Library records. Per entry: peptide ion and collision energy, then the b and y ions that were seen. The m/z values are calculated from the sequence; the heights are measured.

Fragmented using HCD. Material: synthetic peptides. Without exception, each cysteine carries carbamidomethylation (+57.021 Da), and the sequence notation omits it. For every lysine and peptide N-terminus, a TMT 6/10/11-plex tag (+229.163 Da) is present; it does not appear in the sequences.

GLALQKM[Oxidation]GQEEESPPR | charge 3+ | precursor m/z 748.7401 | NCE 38
- 175.119,26 [y1]
- 272.172,11 [y2]
- 287.192,32 [b1]
- 369.224,68 [y3]
- 400.276,37 [b2]
- 456.257,100 [y4]
- 471.313,58 [b3]
- 535.360,58 [b6++]
- 584.397,37 [b4]
- 585.299,26 [y5]
- 701.418,5 [b9++]
- 712.456,26 [b5]
- 714.342,21 [y6]
- 765.939,5 [b10++]
- 843.384,11 [y7]
- 894.982,5 [b12++]
- 1028.464,21 [y9]

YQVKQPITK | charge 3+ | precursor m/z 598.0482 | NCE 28
- 344.234,4 [y4++]
- 376.276,6 [y1]
- 393.234,9 [b1]
- 477.323,18 [y2]
- 489.313,21 [b4++]
- 521.292,7 [b2]
- 553.342,100 [b5++]
- 586.892,15 [y6++]
- 590.407,4 [y3]
- 601.869,3 [b6++]
- 620.361,6 [b3]
- 636.426,9 [y7++]
- 658.411,24 [b7++]
- 687.460,40 [y4]
- 700.456,13 [y8++]
- 708.934,6 [b8++]
- 815.519,4 [y5]

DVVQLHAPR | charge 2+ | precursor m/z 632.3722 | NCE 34
- 175.119,100 [y1]
- 272.172,21 [y2]
- 343.209,15 [y3]
- 345.197,38 [b1]
- 444.266,21 [b2]
- 461.271,33 [b6++]
- 480.268,13 [y4]
- 496.790,27 [b7++]
- 543.334,17 [b3]
- 593.352,11 [y5]
- 671.393,30 [b4]
- 721.410,13 [y6]
- 784.477,40 [b5]
- 820.479,16 [y7]
- 919.547,23 [y8]
- 921.536,16 [b6]
- 992.573,17 [b7]